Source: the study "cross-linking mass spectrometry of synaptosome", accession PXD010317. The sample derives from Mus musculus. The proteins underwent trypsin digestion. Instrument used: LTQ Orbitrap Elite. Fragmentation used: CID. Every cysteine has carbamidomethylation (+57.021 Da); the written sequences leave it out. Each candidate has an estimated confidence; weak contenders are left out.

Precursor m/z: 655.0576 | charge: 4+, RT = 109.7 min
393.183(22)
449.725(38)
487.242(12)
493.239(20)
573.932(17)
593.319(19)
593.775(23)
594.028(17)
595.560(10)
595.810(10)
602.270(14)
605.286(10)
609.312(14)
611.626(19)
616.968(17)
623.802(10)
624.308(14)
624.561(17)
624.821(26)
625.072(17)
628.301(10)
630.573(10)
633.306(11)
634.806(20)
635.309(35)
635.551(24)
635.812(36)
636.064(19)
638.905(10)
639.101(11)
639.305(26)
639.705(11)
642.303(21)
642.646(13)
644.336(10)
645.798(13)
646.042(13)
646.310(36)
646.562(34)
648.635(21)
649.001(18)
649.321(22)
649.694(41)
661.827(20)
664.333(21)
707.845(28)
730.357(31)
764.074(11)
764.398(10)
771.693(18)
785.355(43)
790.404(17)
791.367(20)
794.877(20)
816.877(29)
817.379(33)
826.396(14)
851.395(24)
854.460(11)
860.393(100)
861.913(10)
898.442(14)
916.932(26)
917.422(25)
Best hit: AHDGGIYAISW(+31.99)SPDSTHLLSASGDK - 35%
Precursor neutral mass: 2616.201 Da
Ions assigned:
393.183(22) b8++
449.725(38) b9++
487.242(12) ?
493.239(20) b10++
573.932(17) y16+++
593.319(19) ?
593.775(23) ?
594.028(17) ?
595.560(10) ?
595.810(10) ?
602.270(14) b11++
605.286(10) ?
609.312(14) ?
611.626(19) y17+++
616.968(17) ?
623.802(10) ?
624.308(14) ?
624.561(17) ?
624.821(26) ?
625.072(17) ?
628.301(10) ?
630.573(10) ?
633.306(11) ?
634.806(20) ?
635.309(35) y18+++
635.551(24) ?
635.812(36) ?
636.064(19) ?
638.905(10) ?
639.101(11) ?
639.305(26) ?
639.705(11) ?
642.303(21) ?
642.646(13) ?
644.336(10) ?
645.798(13) b12++
646.042(13) ?
646.310(36) ?
646.562(34) ?
648.635(21) ?
649.001(18) ?
649.321(22) ?
649.694(41) ?
661.827(20) ?
664.333(21) y13++
707.845(28) y14++
730.357(31) ?
764.074(11) ?
764.398(10) ?
771.693(18) ?
785.355(43) b8+
790.404(17) ?
791.367(20) ?
794.877(20) ?
816.877(29) y15++
817.379(33) y15++ isotope
826.396(14) ?
851.395(24) y16-H2O++
854.460(11) ?
860.393(100) y16++
861.913(10) ?
898.442(14) b9+
916.932(26) y17++
917.422(25) ?